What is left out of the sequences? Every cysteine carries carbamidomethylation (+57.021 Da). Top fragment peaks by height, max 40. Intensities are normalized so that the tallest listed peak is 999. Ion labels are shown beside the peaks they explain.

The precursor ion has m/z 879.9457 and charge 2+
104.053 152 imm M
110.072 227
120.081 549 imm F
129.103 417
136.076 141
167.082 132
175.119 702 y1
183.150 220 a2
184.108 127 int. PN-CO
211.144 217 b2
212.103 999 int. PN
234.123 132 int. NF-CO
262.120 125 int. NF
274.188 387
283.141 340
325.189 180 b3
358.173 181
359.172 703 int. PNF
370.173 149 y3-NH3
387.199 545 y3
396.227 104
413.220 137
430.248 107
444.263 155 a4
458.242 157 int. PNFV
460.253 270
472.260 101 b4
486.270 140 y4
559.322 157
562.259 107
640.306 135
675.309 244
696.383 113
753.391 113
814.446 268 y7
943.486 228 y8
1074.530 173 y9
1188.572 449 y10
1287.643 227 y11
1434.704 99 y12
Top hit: IPNFVNMESLQVPDR, probability 0.99
Mass error: -0.1 ppm
Intensity explained: 67%
Protein's organism: Neurospora crassa
Order not fixed by the main ion series: I1-P2, S9-Q11, P13-D14

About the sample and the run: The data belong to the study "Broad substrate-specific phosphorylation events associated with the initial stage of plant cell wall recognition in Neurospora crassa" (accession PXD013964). The origin of the sample is Neurospora crassa. Proteolysis was carried out with trypsin. Instrument | Q Exactive.